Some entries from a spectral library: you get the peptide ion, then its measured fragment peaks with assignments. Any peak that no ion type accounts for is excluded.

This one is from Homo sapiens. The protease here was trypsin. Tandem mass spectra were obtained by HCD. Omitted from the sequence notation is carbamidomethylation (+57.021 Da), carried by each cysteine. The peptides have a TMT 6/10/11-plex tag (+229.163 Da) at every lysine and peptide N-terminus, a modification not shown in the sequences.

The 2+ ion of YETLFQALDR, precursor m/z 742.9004
1. 112.0870 = 8 imm. R-NH3
2. 120.0809 = 61 imm. F
3. 136.0759 = 39 imm. Y
4. 158.0923 = 15 y1-NH3
5. 175.1191 = 100 y1
6. 201.1235 = 5 internal-LD-CO
7. 215.1392 = 5 internal-TL
8. 229.1185 = 7 internal-LD
9. 230.1704 = 81 tag ion
10. 273.1203 = 15 y2-NH3
11. 276.1345 = 9 internal-FQ
12. 347.1721 = 5 internal-FQA
13. 365.2395 = 9 a1
14. 386.2056 = 5 y3-NH3
15. 393.2333 = 11 b1
16. 474.2681 = 5 y4
17. 494.2818 = 8 a2
18. 522.2771 = 28 b2
19. 595.3263 = 6 a3
20. 623.3241 = 37 b3
21. 708.4156 = 7 a4
22. 718.3964 = 6 b4-H2O
23. 733.8952 = 6 parent-H2O 2+
24. 736.4089 = 56 b4
25. 749.3957 = 11 y6
26. 855.4808 = 6 a5
27. 862.4791 = 8 y7
28. 883.4775 = 32 b5
29. 963.5274 = 18 y8
30. 1011.5389 = 26 b6
31. 1082.5667 = 13 b7
32. 1092.5699 = 18 y9
Estimated confidence: very strong

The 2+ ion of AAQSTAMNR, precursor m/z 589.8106
1. 112.0871 = 11 imm. R-NH3
2. 158.0924 = 17 y1-NH3
3. 173.0924 = 5 internal-TA
4. 175.1192 = 55 y1
5. 200.1027 = 6 internal-AQ
6. 230.1702 = 100 tag ion
7. 246.0909 = 5 internal-MN
8. 272.1354 = 29 y2-NH3
9. 273.2122 = 25 a1
10. 289.1616 = 10 y2
11. 301.2076 = 30 b1
12. 372.2444 = 27 b2
13. 403.1747 = 10 y3-NH3
14. 420.2030 = 5 y3
15. 472.3096 = 7 a3
16. 491.2410 = 7 y4
17. 500.3043 = 23 b3
18. 569.3256 = 10 b4-H2O
19. 581.2996 = 16 parent-NH3 2+
20. 587.3364 = 20 b4
21. 592.2921 = 7 y5
22. 670.3715 = 14 b5-H2O
23. 679.3176 = 17 y6
24. 688.3837 = 38 b5
25. 731.4252 = 11 a6
26. 741.4088 = 13 b6-H2O
27. 759.4196 = 55 b6
28. 807.3773 = 15 y7
29. 878.4136 = 33 y8
30. 890.4623 = 15 b7
Estimated confidence: very strong

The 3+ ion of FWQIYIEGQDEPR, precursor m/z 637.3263
1. 112.0869 = 2 imm. R-NH3
2. 120.0808 = 8 imm. F
3. 136.0757 = 95 imm. Y
4. 158.0924 = 4 y1-NH3
5. 159.0918 = 4 imm. W
6. 175.1189 = 17 y1
7. 186.0874 = 4 internal-GQ
8. 215.1390 = 3 internal-IE-CO
9. 230.1703 = 20 tag ion
10. 243.1338 = 3 internal-IE
11. 249.1597 = 11 internal-IY-CO
12. 255.1451 = 20 y2-NH3
13. 272.1717 = 58 y2
14. 277.1547 = 3 internal-IY
15. 301.1152 = 2 internal-GQD
16. 349.2438 = 6 a1
17. 377.2388 = 24 b1
18. 383.2038 = 3 y3-H2O
19. 401.2144 = 13 y3
20. 430.1571 = 2 internal-EGQD
21. 516.2415 = 7 y4
22. 535.3224 = 5 a2
23. 563.3182 = 26 b2
24. 627.2723 = 2 y5-NH3
25. 644.2979 = 4 y5
26. 663.3819 = 17 a3
27. 684.2941 = 3 y6-NH3
28. 691.3768 = 100 b3
29. 701.3216 = 35 y6
30. 776.4656 = 9 a4
31. 787.4364 = 2 b4-NH3
32. 804.4606 = 51 b4
33. 812.3516 = 7 y7-H2O
34. 830.3639 = 37 y7
35. 939.5317 = 4 a5
36. 943.4479 = 22 y8
37. 967.5238 = 14 b5
38. 1106.5121 = 15 y9
Estimated confidence: very strong